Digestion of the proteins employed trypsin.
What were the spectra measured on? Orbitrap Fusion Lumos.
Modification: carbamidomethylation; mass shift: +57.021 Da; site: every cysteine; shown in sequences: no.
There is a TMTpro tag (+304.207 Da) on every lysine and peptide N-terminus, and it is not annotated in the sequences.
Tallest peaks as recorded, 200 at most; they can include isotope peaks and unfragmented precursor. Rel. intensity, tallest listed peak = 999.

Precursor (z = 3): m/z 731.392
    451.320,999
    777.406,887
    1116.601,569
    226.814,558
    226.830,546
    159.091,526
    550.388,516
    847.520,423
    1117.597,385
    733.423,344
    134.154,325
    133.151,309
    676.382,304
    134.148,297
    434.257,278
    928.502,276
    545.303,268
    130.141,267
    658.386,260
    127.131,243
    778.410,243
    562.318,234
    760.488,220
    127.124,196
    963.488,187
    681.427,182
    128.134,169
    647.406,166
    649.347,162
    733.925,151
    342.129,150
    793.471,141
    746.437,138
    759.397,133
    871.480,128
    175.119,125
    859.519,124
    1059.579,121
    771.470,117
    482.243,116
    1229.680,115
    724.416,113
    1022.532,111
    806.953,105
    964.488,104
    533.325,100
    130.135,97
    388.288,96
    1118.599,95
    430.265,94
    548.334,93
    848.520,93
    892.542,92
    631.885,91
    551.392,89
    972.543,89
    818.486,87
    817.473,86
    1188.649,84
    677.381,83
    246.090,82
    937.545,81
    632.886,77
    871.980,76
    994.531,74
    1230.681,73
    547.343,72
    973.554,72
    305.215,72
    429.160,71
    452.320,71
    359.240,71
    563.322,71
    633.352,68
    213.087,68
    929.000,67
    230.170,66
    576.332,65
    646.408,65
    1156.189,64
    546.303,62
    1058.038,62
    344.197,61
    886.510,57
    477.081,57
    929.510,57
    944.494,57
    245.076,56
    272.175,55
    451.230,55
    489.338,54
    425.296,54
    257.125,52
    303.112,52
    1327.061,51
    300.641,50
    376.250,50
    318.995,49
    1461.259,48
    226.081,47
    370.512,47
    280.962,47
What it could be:
* EQSQWLGSSNLLGEALR, 0.99
Chemical formula: C89[13C]7H155N25[15N]2O31
Explained intensity: 44%
Cleavages seen: 13 of 16
Stretches of unproven order: S9-N10, G13-E14, A15-L16
Ion assignments:
777.406,b4
1116.601,y11
159.091,imm W
1117.597,y11 13C
134.154,reporter ion
133.151,reporter ion
134.148,reporter ion
434.257,b1
545.303,y5
130.141,reporter ion
658.386,y6
127.131,reporter ion
778.410,b4 13C
562.318,b2
127.124,reporter ion
963.488,b5
128.134,reporter ion
649.347,b3
759.397,b4-H2O
175.119,y1
1059.579,y10
771.470,y7
1229.680,y12
964.488,b5 13C
130.135,reporter ion
1118.599,y11 13C2
972.543,y9
1230.681,y12 13C
973.554,y9 13C
305.215,tag ion
359.240,y3
563.322,b2 13C
546.303,y5 13C